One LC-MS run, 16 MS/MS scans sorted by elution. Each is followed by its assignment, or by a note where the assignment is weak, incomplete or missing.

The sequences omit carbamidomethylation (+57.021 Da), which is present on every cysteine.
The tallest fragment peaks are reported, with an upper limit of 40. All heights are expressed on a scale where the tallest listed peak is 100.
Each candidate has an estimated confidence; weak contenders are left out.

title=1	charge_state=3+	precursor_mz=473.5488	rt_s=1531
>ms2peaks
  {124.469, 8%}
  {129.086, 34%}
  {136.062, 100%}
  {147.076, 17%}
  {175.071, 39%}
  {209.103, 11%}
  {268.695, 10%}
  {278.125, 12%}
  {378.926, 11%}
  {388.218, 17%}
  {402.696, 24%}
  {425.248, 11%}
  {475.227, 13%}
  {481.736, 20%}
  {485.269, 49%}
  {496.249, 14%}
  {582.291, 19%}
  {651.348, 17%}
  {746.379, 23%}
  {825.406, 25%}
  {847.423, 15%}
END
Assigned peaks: 147.08 (a2), 175.07 (b2), 209.10 (int(AH)), 388.22 (y4), 481.74 (y10-H3PO4++), 485.27 (y5), 496.25 (b5), 651.35 (y7-H3PO4), 825.41 (y9-H3PO4)
Rank 1: SSIAHSSPS[Phospho]PPGSK [0.60]; or SSIAHSS[Phospho]PSPPGSK [0.25]
Same sequence; the site is what is uncertain.

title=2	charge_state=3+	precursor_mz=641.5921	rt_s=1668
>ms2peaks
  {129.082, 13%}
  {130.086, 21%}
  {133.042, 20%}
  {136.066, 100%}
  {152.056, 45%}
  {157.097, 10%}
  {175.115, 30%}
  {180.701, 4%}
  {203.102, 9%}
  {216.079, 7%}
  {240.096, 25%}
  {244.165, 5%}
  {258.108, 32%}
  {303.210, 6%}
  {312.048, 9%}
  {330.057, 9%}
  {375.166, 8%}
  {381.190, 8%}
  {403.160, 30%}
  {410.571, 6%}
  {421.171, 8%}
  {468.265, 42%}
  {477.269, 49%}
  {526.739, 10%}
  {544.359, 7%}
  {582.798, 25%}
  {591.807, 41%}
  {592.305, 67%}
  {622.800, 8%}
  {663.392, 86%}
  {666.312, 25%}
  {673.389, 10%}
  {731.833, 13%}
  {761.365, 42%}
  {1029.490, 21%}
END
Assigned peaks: 133.04 (immonium C(cam)), 203.10 (b2), 303.21 (y2), 544.36 (y4), 622.80 (y11-H3PO4++), 666.31 (y12-H3PO4++), 673.39 (y5), 731.83 (y13-H3PO4++), 1029.49 (y9-H3PO4)
Rank 1: TTCMSSQGS[Phospho]DDEQIKR [0.75]; or TTCMSS[Phospho]QGSDDEQIKR [0.15]
Same sequence; the site is what is uncertain.

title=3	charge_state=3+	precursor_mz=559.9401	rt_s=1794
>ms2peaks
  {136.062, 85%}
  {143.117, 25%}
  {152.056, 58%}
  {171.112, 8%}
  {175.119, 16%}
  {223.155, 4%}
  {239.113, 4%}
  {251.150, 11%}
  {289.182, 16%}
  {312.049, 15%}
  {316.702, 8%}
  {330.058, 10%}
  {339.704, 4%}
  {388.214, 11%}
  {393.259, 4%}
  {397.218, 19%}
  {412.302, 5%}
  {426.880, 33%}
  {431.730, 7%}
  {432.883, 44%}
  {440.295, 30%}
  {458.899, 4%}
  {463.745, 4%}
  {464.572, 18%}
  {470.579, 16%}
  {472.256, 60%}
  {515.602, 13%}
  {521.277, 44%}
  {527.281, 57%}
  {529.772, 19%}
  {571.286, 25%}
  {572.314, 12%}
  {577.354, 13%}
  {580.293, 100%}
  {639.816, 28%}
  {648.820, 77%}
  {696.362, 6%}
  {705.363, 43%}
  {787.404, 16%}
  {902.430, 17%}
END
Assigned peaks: 175.12 (y1), 289.18 (b5++), 339.70 (b6++), 388.21 (b7-H2O++), 397.22 (b7++), 412.30 (a4), 431.73 (b8-H2O++), 440.30 (b4), 527.28 (prec-H3PO4+++), 572.31 (y5-H3PO4), 577.35 (b5), 787.40 (y7-H3PO4), 902.43 (y8-H3PO4)
Rank 1: RGILHTDSQS[Phospho]QSLR [0.35]; or RGILHTDSQSQS[Phospho]LR [0.30]; or RGILHTDS[Phospho]QSQSLR [0.20]
Same sequence; the site is what is uncertain.

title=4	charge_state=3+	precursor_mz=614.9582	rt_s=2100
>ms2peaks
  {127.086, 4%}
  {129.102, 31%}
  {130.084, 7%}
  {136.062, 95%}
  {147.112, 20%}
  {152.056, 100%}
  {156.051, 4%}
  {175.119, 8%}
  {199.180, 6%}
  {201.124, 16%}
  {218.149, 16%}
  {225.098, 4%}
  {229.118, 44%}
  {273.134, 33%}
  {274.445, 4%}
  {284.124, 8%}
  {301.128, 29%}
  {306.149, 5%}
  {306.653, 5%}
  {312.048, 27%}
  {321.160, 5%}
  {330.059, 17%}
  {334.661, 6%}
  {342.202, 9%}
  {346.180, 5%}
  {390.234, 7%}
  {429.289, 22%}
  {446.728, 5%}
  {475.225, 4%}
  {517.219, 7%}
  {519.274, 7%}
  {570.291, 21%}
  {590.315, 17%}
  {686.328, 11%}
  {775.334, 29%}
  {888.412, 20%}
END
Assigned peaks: no assignments
Rank 1: no reliable match

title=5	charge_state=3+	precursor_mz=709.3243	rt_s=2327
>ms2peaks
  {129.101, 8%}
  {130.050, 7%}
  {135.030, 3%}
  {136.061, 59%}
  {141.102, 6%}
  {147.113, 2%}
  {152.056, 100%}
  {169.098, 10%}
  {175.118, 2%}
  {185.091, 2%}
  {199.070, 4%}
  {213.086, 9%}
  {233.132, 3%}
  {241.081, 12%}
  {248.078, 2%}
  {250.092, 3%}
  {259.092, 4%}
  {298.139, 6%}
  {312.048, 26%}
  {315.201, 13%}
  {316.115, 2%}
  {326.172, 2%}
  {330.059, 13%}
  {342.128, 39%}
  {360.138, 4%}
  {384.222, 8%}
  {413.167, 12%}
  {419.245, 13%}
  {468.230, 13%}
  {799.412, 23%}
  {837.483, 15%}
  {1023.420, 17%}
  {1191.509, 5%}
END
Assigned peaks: no assignments
Rank 1: none found

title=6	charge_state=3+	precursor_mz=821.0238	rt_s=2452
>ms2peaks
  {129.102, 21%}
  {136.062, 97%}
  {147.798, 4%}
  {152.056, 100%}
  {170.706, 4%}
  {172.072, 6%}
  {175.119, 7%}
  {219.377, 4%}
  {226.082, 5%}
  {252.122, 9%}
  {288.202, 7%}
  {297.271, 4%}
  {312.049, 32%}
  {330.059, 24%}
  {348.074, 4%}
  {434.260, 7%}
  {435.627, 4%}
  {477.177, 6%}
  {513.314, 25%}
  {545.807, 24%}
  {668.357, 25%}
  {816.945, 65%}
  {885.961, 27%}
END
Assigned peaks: 175.12 (y1), 288.20 (y2), 434.26 (y7++), 477.18 (b4), 513.31 (y4), 545.81 (y10-H3PO4++), 668.36 (y13-H3PO4++), 816.95 (y16-H3PO4++)
Rank 1: TSQCSS[Phospho]PSLSASPGS[Phospho]PTRPQIR [0.60]; or TSQCS[Phospho]SPSLSASPGS[Phospho]PTRPQIR [0.10]; or TS[Phospho]QCSSPSLSASPGS[Phospho]PTRPQIR [0.05]
Same sequence; the site is what is uncertain.

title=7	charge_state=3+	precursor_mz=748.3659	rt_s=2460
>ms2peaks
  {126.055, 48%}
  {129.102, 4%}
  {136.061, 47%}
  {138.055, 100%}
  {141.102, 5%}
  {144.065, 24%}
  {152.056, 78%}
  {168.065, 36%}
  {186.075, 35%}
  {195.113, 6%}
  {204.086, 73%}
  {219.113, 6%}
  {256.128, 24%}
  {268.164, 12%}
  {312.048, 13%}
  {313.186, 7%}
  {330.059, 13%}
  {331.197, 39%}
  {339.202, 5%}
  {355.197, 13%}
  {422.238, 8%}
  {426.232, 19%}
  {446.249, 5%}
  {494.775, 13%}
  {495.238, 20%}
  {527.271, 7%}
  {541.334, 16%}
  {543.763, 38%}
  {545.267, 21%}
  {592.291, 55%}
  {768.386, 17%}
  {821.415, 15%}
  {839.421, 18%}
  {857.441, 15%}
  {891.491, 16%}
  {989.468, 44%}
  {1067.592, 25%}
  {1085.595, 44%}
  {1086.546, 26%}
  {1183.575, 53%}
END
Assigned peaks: no assignments
Rank 1: none found

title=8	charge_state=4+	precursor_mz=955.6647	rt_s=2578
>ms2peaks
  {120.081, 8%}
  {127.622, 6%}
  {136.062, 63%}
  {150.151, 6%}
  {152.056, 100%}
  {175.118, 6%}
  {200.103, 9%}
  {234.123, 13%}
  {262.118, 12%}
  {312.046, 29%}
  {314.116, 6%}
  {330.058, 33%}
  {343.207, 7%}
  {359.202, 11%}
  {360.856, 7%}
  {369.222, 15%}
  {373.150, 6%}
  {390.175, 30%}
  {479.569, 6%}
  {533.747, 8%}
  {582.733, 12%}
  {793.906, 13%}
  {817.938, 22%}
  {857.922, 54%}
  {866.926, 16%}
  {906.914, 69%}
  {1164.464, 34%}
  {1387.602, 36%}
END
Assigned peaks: no assignments
Rank 1: not identified

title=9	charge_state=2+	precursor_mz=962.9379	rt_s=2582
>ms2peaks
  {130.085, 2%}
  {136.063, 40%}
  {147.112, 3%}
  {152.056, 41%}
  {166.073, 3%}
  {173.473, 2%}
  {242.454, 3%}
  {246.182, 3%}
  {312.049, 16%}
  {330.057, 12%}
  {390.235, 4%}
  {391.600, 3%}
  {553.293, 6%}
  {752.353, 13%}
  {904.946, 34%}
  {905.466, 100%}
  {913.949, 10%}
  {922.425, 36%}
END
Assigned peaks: 130.09 (y1-NH3), 147.11 (y1), 246.18 (y2), 390.24 (y4), 553.29 (y5), 752.35 (b7), 905.47 (y9), 913.95 (prec-H3PO4++), 922.43 (b9-H3PO4)
Rank 1: LSLEGDHST[Phospho]PPSAYGSVK [0.70]; or LSLEGDHS[Phospho]TPPSAYGSVK [0.15]
Same sequence; the site is what is uncertain.

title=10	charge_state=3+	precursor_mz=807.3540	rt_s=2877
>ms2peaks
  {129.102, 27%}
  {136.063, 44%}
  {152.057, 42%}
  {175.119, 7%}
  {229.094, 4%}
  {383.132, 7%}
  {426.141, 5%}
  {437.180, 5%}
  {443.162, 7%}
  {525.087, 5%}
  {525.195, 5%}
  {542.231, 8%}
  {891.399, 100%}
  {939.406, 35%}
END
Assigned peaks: no assignments
Rank 1: no reliable match

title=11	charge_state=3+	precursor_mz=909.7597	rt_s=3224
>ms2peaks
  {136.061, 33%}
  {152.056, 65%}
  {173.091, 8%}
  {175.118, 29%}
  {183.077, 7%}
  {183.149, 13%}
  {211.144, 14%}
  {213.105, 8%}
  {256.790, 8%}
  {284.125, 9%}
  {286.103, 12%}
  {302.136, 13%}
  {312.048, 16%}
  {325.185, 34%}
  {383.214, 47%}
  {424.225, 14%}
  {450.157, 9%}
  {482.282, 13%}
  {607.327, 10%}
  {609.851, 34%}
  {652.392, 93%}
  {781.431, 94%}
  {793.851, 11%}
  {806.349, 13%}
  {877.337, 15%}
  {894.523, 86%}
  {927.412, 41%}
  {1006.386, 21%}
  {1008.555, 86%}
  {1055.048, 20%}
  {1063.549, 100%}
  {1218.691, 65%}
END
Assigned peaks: 173.09 (a2), 175.12 (y1), 183.08 (b2-H2O), 183.15 (int(PL-CO)), 211.14 (int(PL)), 284.13 (b3-H2O), 302.14 (b3), 325.19 (int(PLN)), 383.21 (y3), 482.28 (y4), 609.85 (y11++), 652.39 (y6), 781.43 (y7), 894.52 (y8), 927.41 (b9-H3PO4), 1008.56 (y9), 1063.55 (y19-H3PO4++), 1218.69 (y11)
Rank 1: EATSDPSRT[Phospho]PEEEPLNLEGLVAHR [0.65]; or EATSDPS[Phospho]RTPEEEPLNLEGLVAHR [0.20]
Same sequence; the site is what is uncertain.

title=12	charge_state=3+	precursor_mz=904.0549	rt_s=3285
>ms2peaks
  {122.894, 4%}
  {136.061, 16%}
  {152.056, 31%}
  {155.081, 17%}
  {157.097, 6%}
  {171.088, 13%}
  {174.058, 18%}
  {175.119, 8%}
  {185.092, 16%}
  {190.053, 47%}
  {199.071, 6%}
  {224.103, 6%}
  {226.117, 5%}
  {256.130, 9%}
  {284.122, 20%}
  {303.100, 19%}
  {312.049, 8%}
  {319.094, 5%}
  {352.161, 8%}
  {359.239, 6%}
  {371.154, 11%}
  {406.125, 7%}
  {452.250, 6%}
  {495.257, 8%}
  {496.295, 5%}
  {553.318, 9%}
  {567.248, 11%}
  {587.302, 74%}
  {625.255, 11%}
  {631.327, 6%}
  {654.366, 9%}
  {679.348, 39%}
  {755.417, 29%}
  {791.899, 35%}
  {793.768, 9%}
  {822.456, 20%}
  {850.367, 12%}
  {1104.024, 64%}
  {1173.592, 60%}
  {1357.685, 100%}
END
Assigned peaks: 155.08 (int(PG)), 157.10 (int(SP-CO)), 175.12 (y1), 185.09 (int(SP)), 190.05 (b1), 226.12 (int(PGA)), 256.13 (int(APS)), 284.12 (int(PGE)), 319.09 (b2), 359.24 (y3), 371.15 (int(ESPG)), 406.13 (b3), 495.26 (y9++), 496.30 (y4), 553.32 (y5), 587.30 (y11++), 654.37 (y6), 679.35 (y13++), 755.42 (y7), 791.90 (y16++), 1104.02 (y24-H3PO4++), 1173.59 (y11), 1357.69 (y13)
Rank 1: [Acetyl]-M[Oxidation]ESPGESGAGS[Phospho]PGAPSPSSFTTGHLAR [0.85]; or [Acetyl]-M[Oxidation]ESPGES[Phospho]GAGSPGAPSPSSFTTGHLAR [0.15]
Same sequence; the site is what is uncertain.
Error: +1.9 ppm
Order not fixed by the main ion series: P4-S11, P12-A14, P15-S16, P17-S18, S19-F20, L25-A26

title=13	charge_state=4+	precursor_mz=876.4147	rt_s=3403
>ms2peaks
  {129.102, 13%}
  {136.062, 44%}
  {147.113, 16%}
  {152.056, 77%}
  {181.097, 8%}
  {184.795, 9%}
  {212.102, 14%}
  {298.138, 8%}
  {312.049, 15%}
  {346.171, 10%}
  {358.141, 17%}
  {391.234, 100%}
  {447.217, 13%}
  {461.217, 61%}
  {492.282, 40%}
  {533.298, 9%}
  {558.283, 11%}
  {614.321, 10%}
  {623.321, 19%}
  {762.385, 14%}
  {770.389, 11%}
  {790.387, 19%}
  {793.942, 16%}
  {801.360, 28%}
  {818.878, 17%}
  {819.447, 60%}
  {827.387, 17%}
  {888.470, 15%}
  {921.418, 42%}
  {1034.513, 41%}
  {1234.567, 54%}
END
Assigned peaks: 129.10 (y1-H2O), 147.11 (y1), 212.10 (int(PN)), 298.14 (int(PEA)), 358.14 (b3), 391.23 (y3), 461.22 (b8++), 492.28 (y4), 623.32 (y5), 801.36 (y14++), 819.45 (y7), 888.47 (y8-H3PO4), 921.42 (b8), 1034.51 (b9)
Rank 1: MPEANQLHLPNLNSQVDSPSSEKS[Phospho]PVMTPFK [0.70]; or MPEANQLHLPNLNSQVDS[Phospho]PSSEKSPVMTPFK [0.10]
Same sequence; the site is what is uncertain.

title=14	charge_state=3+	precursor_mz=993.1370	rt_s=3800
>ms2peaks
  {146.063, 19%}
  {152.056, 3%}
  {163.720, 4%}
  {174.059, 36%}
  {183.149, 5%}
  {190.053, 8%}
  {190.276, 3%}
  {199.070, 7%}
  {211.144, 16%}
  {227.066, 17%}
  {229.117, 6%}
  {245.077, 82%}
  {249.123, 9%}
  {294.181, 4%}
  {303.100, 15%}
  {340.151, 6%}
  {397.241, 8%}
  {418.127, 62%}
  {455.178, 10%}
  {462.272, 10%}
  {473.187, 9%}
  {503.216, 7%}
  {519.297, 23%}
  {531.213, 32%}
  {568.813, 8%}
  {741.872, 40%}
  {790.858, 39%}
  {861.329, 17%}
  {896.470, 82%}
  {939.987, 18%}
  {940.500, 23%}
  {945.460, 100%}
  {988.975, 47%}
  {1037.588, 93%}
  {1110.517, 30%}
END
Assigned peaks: no assignments
Rank 1: unassigned

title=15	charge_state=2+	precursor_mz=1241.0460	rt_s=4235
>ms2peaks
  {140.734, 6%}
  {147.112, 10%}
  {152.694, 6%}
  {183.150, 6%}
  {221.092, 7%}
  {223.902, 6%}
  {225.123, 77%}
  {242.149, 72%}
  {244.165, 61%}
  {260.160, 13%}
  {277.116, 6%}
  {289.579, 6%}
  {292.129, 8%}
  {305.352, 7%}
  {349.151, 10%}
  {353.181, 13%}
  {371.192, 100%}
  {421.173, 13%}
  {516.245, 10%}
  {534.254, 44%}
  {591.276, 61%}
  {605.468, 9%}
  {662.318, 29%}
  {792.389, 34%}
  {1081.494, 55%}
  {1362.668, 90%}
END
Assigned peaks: 147.11 (y1), 221.09 (int(YG)), 225.12 (b2-H2O), 242.15 (int(LQ)), 244.17 (y2), 292.13 (int(QY)), 349.15 (int(QYG)), 353.18 (b3-H2O), 371.19 (b3), 421.17 (int(YGAE)), 516.25 (b4-H2O), 534.25 (b4), 591.28 (b5), 662.32 (b6), 792.39 (y8), 1081.49 (y11-H3PO4), 1362.67 (y14-H3PO4)
Rank 1: [Acetyl]-SLQYGAEETPLAGS[Phospho]YGAADSFPK [0.85]; or [Acetyl]-SLQYGAEETPLAGSYGAADS[Phospho]FPK [0.05]
Same sequence; the site is what is uncertain.
Error: -0.4 ppm
Order not fixed by the main ion series: S1-Q3, E7-Y15, G16-F21

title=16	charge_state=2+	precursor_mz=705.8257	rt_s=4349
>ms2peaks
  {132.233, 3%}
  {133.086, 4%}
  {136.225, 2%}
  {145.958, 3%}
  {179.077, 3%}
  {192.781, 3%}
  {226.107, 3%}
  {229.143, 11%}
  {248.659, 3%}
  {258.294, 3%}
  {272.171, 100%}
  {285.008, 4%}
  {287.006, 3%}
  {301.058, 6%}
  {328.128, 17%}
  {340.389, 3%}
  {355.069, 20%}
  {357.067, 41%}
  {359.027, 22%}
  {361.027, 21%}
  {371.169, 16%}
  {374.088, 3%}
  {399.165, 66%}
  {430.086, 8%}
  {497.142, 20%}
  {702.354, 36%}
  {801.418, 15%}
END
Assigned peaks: no assignments
Rank 1: none found

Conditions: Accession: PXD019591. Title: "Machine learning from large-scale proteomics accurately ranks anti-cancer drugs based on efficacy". The sample material stems from Homo sapiens. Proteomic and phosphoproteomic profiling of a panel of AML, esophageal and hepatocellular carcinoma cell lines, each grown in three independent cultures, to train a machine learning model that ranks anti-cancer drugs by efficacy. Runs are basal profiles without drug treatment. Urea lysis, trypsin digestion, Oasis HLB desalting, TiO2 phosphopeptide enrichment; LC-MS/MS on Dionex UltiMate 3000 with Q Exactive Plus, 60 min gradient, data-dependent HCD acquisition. The sample was digested using trypsin. Note that the instrument was Q Exactive Plus.